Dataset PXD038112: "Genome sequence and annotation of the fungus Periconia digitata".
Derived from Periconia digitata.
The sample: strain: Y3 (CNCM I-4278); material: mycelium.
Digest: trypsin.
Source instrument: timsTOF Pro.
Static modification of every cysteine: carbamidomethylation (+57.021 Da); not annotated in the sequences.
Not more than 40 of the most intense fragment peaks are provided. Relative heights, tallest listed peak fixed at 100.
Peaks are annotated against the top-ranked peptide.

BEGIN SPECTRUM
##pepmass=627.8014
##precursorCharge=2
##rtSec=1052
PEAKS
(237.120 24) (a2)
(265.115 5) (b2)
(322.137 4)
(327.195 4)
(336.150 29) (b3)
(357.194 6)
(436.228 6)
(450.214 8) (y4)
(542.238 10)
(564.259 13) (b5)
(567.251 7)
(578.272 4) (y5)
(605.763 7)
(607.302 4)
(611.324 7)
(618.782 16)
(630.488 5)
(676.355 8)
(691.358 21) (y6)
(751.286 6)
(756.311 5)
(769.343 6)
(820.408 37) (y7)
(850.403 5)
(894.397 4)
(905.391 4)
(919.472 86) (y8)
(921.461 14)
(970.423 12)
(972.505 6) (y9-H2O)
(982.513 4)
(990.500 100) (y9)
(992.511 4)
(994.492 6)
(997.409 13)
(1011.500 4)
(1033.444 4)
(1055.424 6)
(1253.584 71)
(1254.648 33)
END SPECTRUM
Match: TYAVEIQTSDK (probable)
Chemical formula: C54H87N13O21
Calculated monoisotopic mass: 1253.6139 Da
Bond coverage: 6 of 10
Protein: ADF-H domain-containing protein (PDIGIT_LOCUS8515, A0A9W4XKM0)
Taxon: Periconia digitata
Precursor neutral mass: 1253.588 Da